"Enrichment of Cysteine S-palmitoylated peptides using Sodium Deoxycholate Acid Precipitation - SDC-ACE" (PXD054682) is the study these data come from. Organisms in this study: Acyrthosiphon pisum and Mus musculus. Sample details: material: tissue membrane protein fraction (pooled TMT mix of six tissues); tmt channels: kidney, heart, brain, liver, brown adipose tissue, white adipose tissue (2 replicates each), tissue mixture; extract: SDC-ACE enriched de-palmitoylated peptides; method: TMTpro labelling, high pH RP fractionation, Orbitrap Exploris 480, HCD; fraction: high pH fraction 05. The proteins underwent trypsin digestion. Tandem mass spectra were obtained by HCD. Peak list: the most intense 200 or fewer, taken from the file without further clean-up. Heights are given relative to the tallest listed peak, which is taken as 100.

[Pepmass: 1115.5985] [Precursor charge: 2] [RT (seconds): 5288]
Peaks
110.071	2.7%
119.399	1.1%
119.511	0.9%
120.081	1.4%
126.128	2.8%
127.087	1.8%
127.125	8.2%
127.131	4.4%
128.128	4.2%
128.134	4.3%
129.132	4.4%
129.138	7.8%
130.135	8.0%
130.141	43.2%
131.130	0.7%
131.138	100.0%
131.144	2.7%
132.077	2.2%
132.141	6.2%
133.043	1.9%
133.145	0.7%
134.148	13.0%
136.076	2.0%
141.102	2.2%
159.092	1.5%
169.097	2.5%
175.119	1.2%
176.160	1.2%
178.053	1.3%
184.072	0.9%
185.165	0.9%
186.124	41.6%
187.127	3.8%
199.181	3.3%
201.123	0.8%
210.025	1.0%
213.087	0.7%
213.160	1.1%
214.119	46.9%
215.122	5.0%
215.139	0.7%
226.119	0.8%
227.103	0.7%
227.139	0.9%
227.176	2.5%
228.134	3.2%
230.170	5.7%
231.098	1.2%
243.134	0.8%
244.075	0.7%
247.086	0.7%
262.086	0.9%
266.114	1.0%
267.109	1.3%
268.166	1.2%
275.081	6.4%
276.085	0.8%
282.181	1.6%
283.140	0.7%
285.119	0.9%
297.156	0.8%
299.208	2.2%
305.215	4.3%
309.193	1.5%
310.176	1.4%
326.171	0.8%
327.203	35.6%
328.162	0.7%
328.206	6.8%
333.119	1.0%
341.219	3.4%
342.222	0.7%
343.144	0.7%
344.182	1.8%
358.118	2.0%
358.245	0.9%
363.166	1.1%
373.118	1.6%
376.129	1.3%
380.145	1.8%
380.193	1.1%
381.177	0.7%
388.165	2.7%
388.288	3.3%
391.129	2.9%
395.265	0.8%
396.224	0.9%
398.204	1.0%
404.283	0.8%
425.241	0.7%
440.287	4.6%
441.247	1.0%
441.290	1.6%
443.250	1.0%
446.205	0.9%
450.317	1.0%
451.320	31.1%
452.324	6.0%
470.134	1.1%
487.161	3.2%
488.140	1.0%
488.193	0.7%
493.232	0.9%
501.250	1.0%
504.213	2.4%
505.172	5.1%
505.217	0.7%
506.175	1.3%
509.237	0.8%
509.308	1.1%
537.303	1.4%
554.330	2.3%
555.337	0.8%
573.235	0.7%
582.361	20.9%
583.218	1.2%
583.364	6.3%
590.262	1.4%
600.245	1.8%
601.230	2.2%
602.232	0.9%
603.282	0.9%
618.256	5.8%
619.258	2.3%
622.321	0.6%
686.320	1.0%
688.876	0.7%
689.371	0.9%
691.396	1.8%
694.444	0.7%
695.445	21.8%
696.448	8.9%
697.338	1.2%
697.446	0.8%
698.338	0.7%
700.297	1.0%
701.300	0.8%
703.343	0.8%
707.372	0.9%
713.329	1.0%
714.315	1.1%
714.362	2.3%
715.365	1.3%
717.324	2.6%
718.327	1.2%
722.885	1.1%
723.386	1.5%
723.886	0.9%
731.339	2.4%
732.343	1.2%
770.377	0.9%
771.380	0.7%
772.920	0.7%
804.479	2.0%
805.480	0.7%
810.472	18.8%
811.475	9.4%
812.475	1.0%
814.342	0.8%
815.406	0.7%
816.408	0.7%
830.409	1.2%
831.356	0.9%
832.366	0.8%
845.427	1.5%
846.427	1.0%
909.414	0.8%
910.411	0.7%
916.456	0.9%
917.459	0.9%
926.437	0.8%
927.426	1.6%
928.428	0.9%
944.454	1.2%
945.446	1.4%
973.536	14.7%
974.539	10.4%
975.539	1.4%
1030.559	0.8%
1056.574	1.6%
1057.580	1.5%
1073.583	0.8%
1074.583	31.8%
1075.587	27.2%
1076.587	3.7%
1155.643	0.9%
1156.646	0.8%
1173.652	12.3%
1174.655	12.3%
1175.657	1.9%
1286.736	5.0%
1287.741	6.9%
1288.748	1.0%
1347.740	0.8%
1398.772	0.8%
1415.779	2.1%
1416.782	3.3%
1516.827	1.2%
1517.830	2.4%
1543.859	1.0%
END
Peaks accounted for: reporter (131.138) | b2 (214.119) | reporter (130.141) | a2 (186.124) | b3 (327.203) | y6 (1074.583) | y1 (451.320) | y6 iso1 (1075.587) | y3 (695.445) | y2 (582.361) | y4 (810.472) | y5 (973.536) | reporter (134.148) | y7 iso1 (1174.655) | y7 (1173.652) | y5 iso1 (974.539) | y4 iso1 (811.475) | y3 iso1 (696.448) | reporter (127.125) | reporter (130.135) | reporter (129.138) | y8 iso1 (1287.741) | b3 iso1 (328.206) | NC[+57.0215] internal (275.081) | y2 iso1 (583.364) | reporter (132.141) | y1 iso1 (452.324) | NC[+57.0215]TE internal (505.172) | b2 iso1 (215.122) | y8 (1286.736) | b4 (440.287) | reporter (129.132) | reporter (127.131) | reporter (128.134) | whole tag (305.215) | reporter (128.128) | a2 iso1 (187.127) | y6 iso2 (1076.587) | IIN internal (341.219) | y9 iso1 (1416.782) | II-CO internal (199.181) | IN internal (228.134) | C[+57.0215]TE internal (391.129) | reporter (126.128) | reporter (131.144) | INC[+57.0215] internal (388.165) | II internal (227.176) | C[+57.0215]TEL internal (504.213) | b5 (554.330) | b6 (714.362) | a3 (299.208) | y9 (1415.779) | NC[+57.0215]T-H2O internal (358.118) | imm Y (136.076) | y7 iso2 (1175.657) | imm C(cam) (133.043) | TYD internal (380.145) | TEL internal (344.182) | y6-H2O (1056.574) | C[+57.0215]TE-H2O internal (373.118) | b4 iso1 (441.290) | b8-NH3 (927.426) | y6-H2O iso1 (1057.580) | b3-H2O (309.193) | y5 iso2 (975.539) | b3-NH3 (310.176) | b5-NH3 (537.303) | NC[+57.0215]T internal (376.129) | b6 iso1 (715.365) | NC[+57.0215]TE internal iso1 (506.175) | b8 (944.454) | b6-NH3 (697.338) | TE internal (231.098) | y10 (1516.827) | VI internal (213.160) | TELV internal (443.250) | y8 iso2 (1288.748) | IINC[+57.0215] internal (501.250) | y4 iso2 (812.475) | y7-H2O (1155.643) | TYDL internal (493.232) | a8 iso1 (917.459) | VI-CO internal (185.165) | C[+57.0215]T internal (262.086) | a8 (916.456) | b8-NH3 iso1 (928.428) | b8-H2O (926.437) | TEL-H2O internal (326.171) | b5 iso1 (555.337) | VT internal (201.123) | EL internal (243.134) | y3 iso2 (697.446) | NC[+57.0215] internal iso1 (276.085) | y7-H2O iso1 (1156.646) | b7 (815.406) | NC[+57.0215]-CO internal (247.086) | IIN internal iso1 (342.222) | C[+57.0215]TEL internal iso1 (505.217) | TE-H2O internal (213.087) | reporter (133.145) | b6-NH3 iso1 (698.338) | C[+57.0215]T-H2O internal (244.075) | EL-CO internal (215.139) | b7 iso1 (816.408)
Assignment: NVIINC[+57.0215]TELVTYDLMK[+304.2071] (prob. 0.99)
Modified residues: carbamidomethylation on C6 and a TMTpro tag on K16
Calculated mass: 2229.1710 Da
Mass error: +5.1 ppm
Bonds covered: 14 of 15
Protein's organism: Mus musculus
Observed mass: 2229.182 Da
Order taken from the database: N1-V2